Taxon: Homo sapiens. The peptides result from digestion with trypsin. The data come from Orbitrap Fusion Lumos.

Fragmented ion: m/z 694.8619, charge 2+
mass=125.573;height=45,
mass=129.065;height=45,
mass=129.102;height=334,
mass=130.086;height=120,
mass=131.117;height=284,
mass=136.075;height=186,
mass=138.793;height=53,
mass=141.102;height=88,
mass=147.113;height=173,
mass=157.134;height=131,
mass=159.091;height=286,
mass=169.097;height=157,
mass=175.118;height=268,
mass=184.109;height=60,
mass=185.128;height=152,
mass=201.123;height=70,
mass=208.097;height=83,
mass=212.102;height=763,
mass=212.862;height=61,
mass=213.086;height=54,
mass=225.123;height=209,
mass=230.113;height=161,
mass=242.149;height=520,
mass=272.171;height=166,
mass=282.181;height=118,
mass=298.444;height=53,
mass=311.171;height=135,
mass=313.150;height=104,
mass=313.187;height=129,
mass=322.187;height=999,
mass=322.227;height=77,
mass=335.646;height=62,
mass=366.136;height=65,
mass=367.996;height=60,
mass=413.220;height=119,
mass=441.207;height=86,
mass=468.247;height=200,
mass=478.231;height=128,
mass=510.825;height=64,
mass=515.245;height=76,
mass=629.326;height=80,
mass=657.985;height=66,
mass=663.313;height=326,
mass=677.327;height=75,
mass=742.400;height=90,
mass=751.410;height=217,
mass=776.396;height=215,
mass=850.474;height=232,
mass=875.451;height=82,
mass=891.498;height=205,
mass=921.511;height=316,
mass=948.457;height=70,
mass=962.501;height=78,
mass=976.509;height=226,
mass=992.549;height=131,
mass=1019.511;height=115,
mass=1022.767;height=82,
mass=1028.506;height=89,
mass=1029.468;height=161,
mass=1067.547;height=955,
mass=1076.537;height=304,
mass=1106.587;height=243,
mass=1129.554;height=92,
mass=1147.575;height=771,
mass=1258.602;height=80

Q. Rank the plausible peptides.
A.
- LQAGGSVLGQAMEK	99%

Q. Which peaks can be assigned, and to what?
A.
129.102: y1-H2O
130.086: y1-NH3
147.113: y1
225.123: b2-NH3
242.149: b2
313.187: b3
478.231: y4
663.313: y6
776.396: y7
962.501: y9
1019.511: y10
1076.537: y11
1129.554: y12-H2O
1147.575: y12
1258.602: y13-NH3

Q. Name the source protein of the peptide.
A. Lanosterol 14-alpha demethylase (CYP51A1, Q16850), residues 13 to 26.

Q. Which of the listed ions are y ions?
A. y1, y4, y6, y7, y9, y10, y11 and y12.

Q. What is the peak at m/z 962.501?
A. m/z 962.501 is due to y9, that is, the last 9 residues (SVLGQAMEK), charge 1+.

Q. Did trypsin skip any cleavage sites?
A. Missed sites: 0.